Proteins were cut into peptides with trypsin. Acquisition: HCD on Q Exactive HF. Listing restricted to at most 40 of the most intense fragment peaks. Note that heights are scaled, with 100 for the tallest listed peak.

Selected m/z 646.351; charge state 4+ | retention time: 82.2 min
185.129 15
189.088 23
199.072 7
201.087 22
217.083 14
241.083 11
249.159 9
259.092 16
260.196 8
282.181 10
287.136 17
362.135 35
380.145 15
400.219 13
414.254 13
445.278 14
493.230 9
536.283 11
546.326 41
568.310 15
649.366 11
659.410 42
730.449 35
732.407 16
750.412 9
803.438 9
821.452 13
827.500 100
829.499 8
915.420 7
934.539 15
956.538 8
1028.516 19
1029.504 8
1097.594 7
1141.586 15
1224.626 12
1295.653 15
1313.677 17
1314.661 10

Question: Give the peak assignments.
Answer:
260.196 y2
445.278 y4
546.326 y5
659.410 y6
730.449 y7
827.500 y8
414.254 y8++
956.538 y9
217.083 b2
380.145 b3
493.230 b4
915.420 b8
1028.516 b9
1141.586 b10
1313.677 b12
199.072 b2-H2O
362.135 b3-H2O
1224.626 b11-H2O
1295.653 b12-H2O
189.088 a2
185.129 IA internal
201.087 AE internal
241.083 EE-H2O internal
259.092 EE internal
282.181 PAI internal
287.136 TNA internal
400.219 AITN internal
568.310 PAITNA internal

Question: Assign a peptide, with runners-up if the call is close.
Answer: DTYIAVDHLITALAEEPAITNALK 99%

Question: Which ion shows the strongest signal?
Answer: Assignment for m/z 827.500: y8, i.e. the last 8 residues (PAITNALK), charge 1+.

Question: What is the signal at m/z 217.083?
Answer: m/z 217.083 is labelled b2, which refers to the first 2 residues (DT), charge 1+.